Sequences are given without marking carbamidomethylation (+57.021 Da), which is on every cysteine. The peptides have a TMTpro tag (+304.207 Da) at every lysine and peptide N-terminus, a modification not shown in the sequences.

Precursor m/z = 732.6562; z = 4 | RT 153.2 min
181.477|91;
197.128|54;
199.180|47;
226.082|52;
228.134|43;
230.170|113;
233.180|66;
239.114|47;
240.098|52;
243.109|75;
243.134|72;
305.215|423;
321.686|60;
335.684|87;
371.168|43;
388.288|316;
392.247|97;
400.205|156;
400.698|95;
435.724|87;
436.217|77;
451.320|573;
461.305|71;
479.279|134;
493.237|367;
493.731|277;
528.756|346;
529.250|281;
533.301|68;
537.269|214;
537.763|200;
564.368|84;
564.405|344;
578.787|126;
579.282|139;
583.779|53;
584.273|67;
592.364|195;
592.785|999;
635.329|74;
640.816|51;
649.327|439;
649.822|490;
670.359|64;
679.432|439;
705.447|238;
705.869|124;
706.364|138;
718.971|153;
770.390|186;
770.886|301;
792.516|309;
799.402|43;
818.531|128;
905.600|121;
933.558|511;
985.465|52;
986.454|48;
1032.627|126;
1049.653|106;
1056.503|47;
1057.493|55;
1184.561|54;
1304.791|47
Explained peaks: 228.134 int. LN; 243.109 int. NQ; 243.134 int. LE; 305.215 tag ion; 335.684 b4++; 371.168 int. NQQ; 400.205 b5++; 435.724 b6++; 451.320 y1; 493.237 b7++; 528.756 b8++; 533.301 b3; 564.405 y2; 583.779 b9-H2O++; 584.273 b9-NH3++; 592.785 b9++; 640.816 b10-NH3++; 649.327 b10++; 670.359 b4; 679.432 y3; 705.869 b11++; 706.364 b11++ M+1; 770.390 b12++; 770.886 b12++ M+1; 792.516 y4; 799.402 b5; 905.600 y5; 985.465 b7; 1056.503 b8; 1184.561 b9
Peptide call: NGGHEADAQILELNQQLLDLK, high, 99%
Modified residues: only the fixed ones; Calculated mass: 2926.6009 Da; Precursor error: -1.8 ppm; Intensity explained: 56%; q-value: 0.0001; Taxon: Mus musculus; Observed mass: 2926.596 Da

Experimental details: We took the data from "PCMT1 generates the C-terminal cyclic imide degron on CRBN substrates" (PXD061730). The study's record names Homo sapiens and Mus musculus. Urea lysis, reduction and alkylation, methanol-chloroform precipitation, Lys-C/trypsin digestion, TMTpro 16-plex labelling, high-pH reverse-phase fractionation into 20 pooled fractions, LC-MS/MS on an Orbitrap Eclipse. The proteins underwent trypsin digestion. Measured on Orbitrap Eclipse (HCD).